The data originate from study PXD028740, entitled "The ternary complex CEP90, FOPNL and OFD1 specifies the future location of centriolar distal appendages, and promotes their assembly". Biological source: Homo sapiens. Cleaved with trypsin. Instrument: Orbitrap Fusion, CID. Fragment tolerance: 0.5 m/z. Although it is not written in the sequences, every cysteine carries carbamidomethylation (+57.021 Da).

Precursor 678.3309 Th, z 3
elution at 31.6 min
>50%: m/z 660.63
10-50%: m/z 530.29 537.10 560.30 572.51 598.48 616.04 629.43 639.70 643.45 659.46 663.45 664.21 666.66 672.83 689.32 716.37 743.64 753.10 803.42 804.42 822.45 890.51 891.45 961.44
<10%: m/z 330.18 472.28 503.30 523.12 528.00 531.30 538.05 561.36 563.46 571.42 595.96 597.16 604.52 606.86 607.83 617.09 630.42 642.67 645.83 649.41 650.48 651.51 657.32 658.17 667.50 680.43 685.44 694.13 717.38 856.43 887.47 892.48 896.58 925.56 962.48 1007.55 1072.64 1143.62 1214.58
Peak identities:
- y4 or b9^2, 472.28
- b11-H2O^2, 563.46
- b11^2, 572.51
- b8, 856.43
- y8, 890.51
- b9-H2O, 925.56
- y9, 961.44
- y9 iso1, 962.48
- b10, 1072.64
- b11, 1143.62
Top hit: RKNAIASDSEADSDTEVPK
Confidence: 90%
Modifications: none; Formula: C82H137N25O35; Intensity explained: 15%; Taxon: Homo sapiens; Measured neutral mass: 2031.971 Da